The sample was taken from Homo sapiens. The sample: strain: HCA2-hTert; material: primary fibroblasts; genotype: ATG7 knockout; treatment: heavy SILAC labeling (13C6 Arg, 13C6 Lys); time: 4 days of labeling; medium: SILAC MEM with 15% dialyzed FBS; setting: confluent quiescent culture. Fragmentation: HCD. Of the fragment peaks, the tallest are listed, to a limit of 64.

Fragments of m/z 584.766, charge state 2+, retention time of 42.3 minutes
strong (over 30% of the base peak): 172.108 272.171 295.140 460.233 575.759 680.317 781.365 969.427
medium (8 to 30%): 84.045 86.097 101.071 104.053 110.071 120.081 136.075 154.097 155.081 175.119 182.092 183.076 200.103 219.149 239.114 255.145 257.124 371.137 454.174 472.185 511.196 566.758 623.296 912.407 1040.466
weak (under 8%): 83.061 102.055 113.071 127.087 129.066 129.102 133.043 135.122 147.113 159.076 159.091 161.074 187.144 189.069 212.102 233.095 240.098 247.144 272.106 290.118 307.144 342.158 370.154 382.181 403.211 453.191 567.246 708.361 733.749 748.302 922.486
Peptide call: QAGMTGYGMPR
Estimated probability: 99%
Mods: none
Molecular formula: C48H77N15O15S2
Bond coverage: 10 of 10
Precursor neutral mass: 1167.517 Da
Order not shown by the fragments: none
What each peak is: 175.12 y1 +R, 272.17 y2 +P, 403.21 y3 +M, 460.23 y4 +G, 623.30 y5 +Y, 680.32 y6 +G, 781.37 y7 +T, 912.41 y8 +M, 969.43 y9 +G, 1040.47 y10 +A, 200.10 b2 +QA, 257.12 b3 +G, 255.15 y2-NH3, 382.18 y7-H2O^2+, 182.09 b2-H2O, 183.08 b2-NH3, 239.11 b3-H2O, 240.10 b3-NH3, 370.15 b4-H2O, 371.14 b4-NH3, 472.19 b5-NH3, 748.30 b8-H2O, 101.07 a1, 172.11 a2, 575.76 prec-H2O^2+, 129.07 int AG, 159.08 int TG, 161.07 int GM-CO, 189.07 int GM, 233.10 int MT, 272.11 int GMT-H2O, 290.12 int GMT, 84.05 imm. Q-NH3, 104.05 imm. M, 136.08 imm. Y